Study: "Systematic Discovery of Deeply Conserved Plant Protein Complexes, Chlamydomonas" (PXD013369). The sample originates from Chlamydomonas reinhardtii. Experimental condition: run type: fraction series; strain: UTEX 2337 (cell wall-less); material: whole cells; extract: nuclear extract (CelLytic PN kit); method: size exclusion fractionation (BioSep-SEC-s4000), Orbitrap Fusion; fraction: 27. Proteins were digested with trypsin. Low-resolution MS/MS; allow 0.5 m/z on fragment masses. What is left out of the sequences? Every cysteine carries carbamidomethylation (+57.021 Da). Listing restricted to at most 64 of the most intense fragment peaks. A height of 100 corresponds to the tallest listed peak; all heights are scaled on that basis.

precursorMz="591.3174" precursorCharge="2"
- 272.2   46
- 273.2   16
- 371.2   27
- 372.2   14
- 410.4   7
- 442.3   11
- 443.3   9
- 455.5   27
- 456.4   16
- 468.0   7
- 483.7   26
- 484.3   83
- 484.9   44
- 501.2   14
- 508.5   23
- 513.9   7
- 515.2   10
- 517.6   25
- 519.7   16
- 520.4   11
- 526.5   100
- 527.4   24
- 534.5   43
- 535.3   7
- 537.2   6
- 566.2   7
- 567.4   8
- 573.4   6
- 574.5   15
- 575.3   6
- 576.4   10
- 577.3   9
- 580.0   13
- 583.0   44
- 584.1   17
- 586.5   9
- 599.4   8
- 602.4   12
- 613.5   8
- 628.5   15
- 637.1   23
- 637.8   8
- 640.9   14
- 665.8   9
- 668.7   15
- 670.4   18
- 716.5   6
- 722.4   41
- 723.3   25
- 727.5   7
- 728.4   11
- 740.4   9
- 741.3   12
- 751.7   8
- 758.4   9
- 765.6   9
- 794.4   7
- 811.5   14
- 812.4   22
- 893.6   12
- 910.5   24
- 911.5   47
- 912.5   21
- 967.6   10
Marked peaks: 272.2 [y2], 722.4 [b9-H2O], 371.2 [y3], 910.5 [b11], 811.5 [b10], 442.3 [y4], 740.4 [b9], 794.4 [b10-NH3], 727.5 [y7], 566.2 [b7-H2O]
Proposed peptide: GSAPAAEGVAVPR
Chance of being right: 99%
Modified residues: none | Precursor error: +0.2 ppm | Backbone bonds with an ion: 4 of 12 | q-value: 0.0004 | Observed mass: 1180.620 Da | Residues whose order the peaks leave open: G1-A6, E7-V9, P12-R13